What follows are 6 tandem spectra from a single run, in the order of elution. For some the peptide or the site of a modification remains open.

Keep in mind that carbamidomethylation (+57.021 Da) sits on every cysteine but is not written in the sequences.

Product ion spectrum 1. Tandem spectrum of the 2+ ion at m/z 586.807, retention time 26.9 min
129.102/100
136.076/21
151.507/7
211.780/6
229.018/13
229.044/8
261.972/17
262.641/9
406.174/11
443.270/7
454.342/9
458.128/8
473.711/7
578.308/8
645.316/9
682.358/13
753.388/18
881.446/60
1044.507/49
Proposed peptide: KYGAATFTRTG (90%)
Modified residues: none | Chemical formula: C52H81N15O16 | Cleavages seen: 4 of 10
Fragment annotation:
129.102/100 ?
136.076/21 Imm-Y
151.507/7 ?
211.780/6 ?
229.018/13 ?
229.044/8 ?
261.972/17 ?
262.641/9 ?
406.174/11 ?
443.270/7 ?
454.342/9 ?
458.128/8 ?
473.711/7 ?
578.308/8 ?
645.316/9 ?
682.358/13 y6
753.388/18 y7
881.446/60 y9
1044.507/49 y10

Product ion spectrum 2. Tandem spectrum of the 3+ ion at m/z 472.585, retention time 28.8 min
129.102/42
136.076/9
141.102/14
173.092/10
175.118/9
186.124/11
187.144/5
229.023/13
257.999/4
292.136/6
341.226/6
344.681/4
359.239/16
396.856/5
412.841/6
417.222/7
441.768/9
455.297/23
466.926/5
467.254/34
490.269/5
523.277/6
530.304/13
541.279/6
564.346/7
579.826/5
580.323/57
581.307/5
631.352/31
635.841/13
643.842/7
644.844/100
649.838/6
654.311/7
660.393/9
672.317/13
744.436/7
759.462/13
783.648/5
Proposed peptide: KCQPSAITLNRQ (90%)
Modified residues: only the fixed ones | Chemical formula: C58H102N20O19S | Cleavages seen: 4 of 11
Fragment annotation:
129.102/42 ?
136.076/9 ?
141.102/14 ?
173.092/10 ?
175.118/9 ?
186.124/11 ?
187.144/5 ?
229.023/13 ?
257.999/4 ?
292.136/6 b5-H2O++
341.226/6 ?
344.681/4 ?
359.239/16 ?
396.856/5 ?
412.841/6 ?
417.222/7 y3
441.768/9 ?
455.297/23 ?
466.926/5 ?
467.254/34 ?
490.269/5 ?
523.277/6 ?
530.304/13 y4
541.279/6 ?
564.346/7 ?
579.826/5 ?
580.323/57 ?
581.307/5 ?
631.352/31 y5
635.841/13 ?
643.842/7 ?
644.844/100 ?
649.838/6 ?
654.311/7 b6-H2O
660.393/9 ?
672.317/13 b6
744.436/7 y6
759.462/13 ?
783.648/5 ?

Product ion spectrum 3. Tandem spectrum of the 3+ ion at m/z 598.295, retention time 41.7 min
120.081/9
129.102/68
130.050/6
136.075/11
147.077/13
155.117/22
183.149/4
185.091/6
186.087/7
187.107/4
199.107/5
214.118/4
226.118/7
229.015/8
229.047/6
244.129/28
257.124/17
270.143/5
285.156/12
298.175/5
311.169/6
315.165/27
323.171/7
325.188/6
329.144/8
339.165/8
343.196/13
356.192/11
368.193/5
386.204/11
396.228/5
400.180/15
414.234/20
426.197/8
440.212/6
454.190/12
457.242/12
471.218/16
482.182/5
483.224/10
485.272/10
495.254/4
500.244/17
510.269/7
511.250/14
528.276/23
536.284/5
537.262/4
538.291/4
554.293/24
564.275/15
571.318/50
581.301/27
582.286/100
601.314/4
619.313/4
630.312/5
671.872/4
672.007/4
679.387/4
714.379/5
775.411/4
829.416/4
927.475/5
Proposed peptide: KKAAAEDVNVTFEDQQ (80%)
Fragment annotation:
120.081/9 Imm-F
129.102/68 b2++
130.050/6 y1-NH3
136.075/11 ?
147.077/13 y1
155.117/22 ?
183.149/4 ?
185.091/6 ?
186.087/7 ?
187.107/4 ?
199.107/5 ?
214.118/4 ?
226.118/7 ?
229.015/8 ?
229.047/6 ?
244.129/28 ?
257.124/17 y2-H2O
270.143/5 ?
285.156/12 ?
298.175/5 ?
311.169/6 ?
315.165/27 ?
323.171/7 ?
325.188/6 ?
329.144/8 ?
339.165/8 ?
343.196/13 ?
356.192/11 ?
368.193/5 ?
386.204/11 ?
396.228/5 ?
400.180/15 ?
414.234/20 ?
426.197/8 ?
440.212/6 ?
454.190/12 ?
457.242/12 ?
471.218/16 ?
482.182/5 ?
483.224/10 ?
485.272/10 ?
495.254/4 ?
500.244/17 ?
510.269/7 ?
511.250/14 ?
528.276/23 ?
536.284/5 ?
537.262/4 ?
538.291/4 ?
554.293/24 ?
564.275/15 ?
571.318/50 ?
581.301/27 ?
582.286/100 ?
601.314/4 ?
619.313/4 ?
630.312/5 ?
671.872/4 ?
672.007/4 ?
679.387/4 ?
714.379/5 b7
775.411/4 ?
829.416/4 ?
927.475/5 b9
Probable co-eluting peptide: AAATAAAALAAADPPPAM[Oxidation]PQ, charge 3, m/z 598.30; its peaks: b3 = 214.118 | y2 = 244.129 | b4 = 315.165 | b5 = 386.204 | b6 = 457.242 | b7 = 528.276

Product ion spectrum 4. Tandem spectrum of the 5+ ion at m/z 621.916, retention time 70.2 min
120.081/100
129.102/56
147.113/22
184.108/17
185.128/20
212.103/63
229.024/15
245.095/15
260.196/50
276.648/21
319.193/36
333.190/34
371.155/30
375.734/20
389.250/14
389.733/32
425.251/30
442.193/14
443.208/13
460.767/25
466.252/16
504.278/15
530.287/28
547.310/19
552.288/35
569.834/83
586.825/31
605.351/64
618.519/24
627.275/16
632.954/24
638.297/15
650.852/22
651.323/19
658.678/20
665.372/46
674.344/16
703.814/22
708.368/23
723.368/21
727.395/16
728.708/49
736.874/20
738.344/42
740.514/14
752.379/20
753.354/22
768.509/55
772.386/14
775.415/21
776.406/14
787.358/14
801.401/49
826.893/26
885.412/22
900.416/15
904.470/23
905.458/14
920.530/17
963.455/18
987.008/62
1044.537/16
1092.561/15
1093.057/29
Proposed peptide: KRVIISAPSADAPM[Oxidation]FVMGVNHEKYDNSL (90%)
Modified residues: oxidation on M14 | Chemical formula: C136H217N37O42S2 | Cleavages seen: 8 of 27
Fragment annotation:
120.081/100 Imm-F
129.102/56 ?
147.113/22 ?
184.108/17 ?
185.128/20 ?
212.103/63 ?
229.024/15 ?
245.095/15 ?
260.196/50 ?
276.648/21 ?
319.193/36 ?
333.190/34 ?
371.155/30 PSAD internal
375.734/20 ?
389.250/14 ?
389.733/32 ?
425.251/30 ?
442.193/14 PSADA internal
443.208/13 ?
460.767/25 ?
466.252/16 ?
504.278/15 ?
530.287/28 ?
547.310/19 ?
552.288/35 ?
569.834/83 b11++
586.825/31 ?
605.351/64 b12++
618.519/24 precursor-NH3^5
627.275/16 ?
632.954/24 y16+++
638.297/15 y11++
650.852/22 ?
651.323/19 ?
658.678/20 ?
665.372/46 ?
674.344/16 ?
703.814/22 y12++
708.368/23 ?
723.368/21 ?
727.395/16 b14++
728.708/49 ?
736.874/20 ?
738.344/42 ?
740.514/14 a7
752.379/20 ?
753.354/22 y13++
768.509/55 b7
772.386/14 ?
775.415/21 ?
776.406/14 ?
787.358/14 ?
801.401/49 ?
826.893/26 y14++
885.412/22 ?
900.416/15 y15++
904.470/23 ?
905.458/14 ?
920.530/17 ?
963.455/18 ?
987.008/62 ?
1044.537/16 ?
1092.561/15 ?
1093.057/29 ?
Probable co-eluting peptide: KCSVIRDSLLQDGEFSM[Oxidation]DLRT, charge 4, m/z 622.31; its peaks: y3 = 389.250 | y4 = 504.278 | y6 = 738.344 | y7 = 885.412

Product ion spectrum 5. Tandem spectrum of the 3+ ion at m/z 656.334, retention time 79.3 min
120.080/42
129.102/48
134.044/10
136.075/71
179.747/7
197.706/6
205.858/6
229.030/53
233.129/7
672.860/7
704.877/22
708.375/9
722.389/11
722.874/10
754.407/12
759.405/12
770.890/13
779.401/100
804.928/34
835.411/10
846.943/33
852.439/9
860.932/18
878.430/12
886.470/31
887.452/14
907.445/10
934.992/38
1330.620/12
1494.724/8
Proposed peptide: KVELQELNDRFANYID (90%)
Modified residues: none | Chemical formula: C87H135N23O29 | Cleavages seen: 4 of 15
Fragment annotation:
120.080/42 Imm-F
129.102/48 ?
134.044/10 y1
136.075/71 Imm-Y
179.747/7 ?
197.706/6 ?
205.858/6 ?
229.030/53 ?
233.129/7 ?
672.860/7 ?
704.877/22 ?
708.375/9 ?
722.389/11 b12++
722.874/10 ?
754.407/12 ?
759.405/12 ?
770.890/13 b13-NH3++
779.401/100 b13++
804.928/34 ?
835.411/10 ?
846.943/33 ?
852.439/9 b14-NH3++
860.932/18 b14++
878.430/12 ?
886.470/31 ?
887.452/14 ?
907.445/10 ?
934.992/38 ?
1330.620/12 ?
1494.724/8 ?

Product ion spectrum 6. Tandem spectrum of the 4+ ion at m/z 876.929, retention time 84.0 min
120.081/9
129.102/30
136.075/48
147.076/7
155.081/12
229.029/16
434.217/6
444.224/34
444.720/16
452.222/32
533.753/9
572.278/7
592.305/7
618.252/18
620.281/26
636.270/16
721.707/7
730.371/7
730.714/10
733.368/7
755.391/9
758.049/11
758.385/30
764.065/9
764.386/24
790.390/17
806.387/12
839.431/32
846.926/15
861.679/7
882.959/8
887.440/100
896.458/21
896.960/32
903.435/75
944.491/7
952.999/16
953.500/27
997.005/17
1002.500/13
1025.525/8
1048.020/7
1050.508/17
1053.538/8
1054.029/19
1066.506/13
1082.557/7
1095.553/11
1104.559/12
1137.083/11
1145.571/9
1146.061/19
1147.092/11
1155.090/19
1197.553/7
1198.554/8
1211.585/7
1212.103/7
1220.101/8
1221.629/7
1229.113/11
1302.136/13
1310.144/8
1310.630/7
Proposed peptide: KCDVDIRKDLYANTVLSGGTTM[Oxidation]YPGIADRMQ (75%); or KCDVDIRKDLYANTVLSGGTTMYP[Oxidation]GIADRMQ (10%)
Same sequence; the site is what is uncertain.
Fragment annotation (first sequence):
120.081/9 ?
129.102/30 ?
136.075/48 Imm-Y
147.076/7 y1
155.081/12 ?
229.029/16 ?
434.217/6 y3
444.224/34 b7++
444.720/16 ?
452.222/32 ?
533.753/9 ?
572.278/7 ?
592.305/7 ?
618.252/18 b5
620.281/26 y5
636.270/16 ?
721.707/7 ?
730.371/7 b12-H2O++
730.714/10 ?
733.368/7 y6
755.391/9 ?
758.049/11 ?
758.385/30 ?
764.065/9 ?
764.386/24 ?
790.390/17 y7
806.387/12 ?
839.431/32 ?
846.926/15 b14++
861.679/7 ?
882.959/8 ?
887.440/100 b7
896.458/21 b15++
896.960/32 b15++ iso1
903.435/75 ?
944.491/7 b16-NH3++
952.999/16 b16++
953.500/27 b16++ iso1
997.005/17 ?
1002.500/13 ?
1025.525/8 ?
1048.020/7 ?
1050.508/17 y9
1053.538/8 b19++
1054.029/19 ?
1066.506/13 ?
1082.557/7 ?
1095.553/11 b20-NH3++
1104.559/12 ?
1137.083/11 ?
1145.571/9 b21-H2O++
1146.061/19 b21-NH3++
1147.092/11 ?
1155.090/19 ?
1197.553/7 ?
1198.554/8 ?
1211.585/7 ?
1212.103/7 ?
1220.101/8 ?
1221.629/7 ?
1229.113/11 ?
1302.136/13 ?
1310.144/8 ?
1310.630/7 ?

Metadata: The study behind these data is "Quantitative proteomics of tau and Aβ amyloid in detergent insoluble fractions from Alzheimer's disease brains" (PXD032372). Source organism: Homo sapiens. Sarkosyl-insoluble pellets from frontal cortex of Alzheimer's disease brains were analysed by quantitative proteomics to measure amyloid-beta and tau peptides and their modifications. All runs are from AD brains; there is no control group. Recorded for this sample: material: frontal cortex; clinical group: Alzheimer's disease. Enzymatic digestion was performed using Lys-N. Spectra were acquired by HCD fragmentation; the instrument was Orbitrap Eclipse.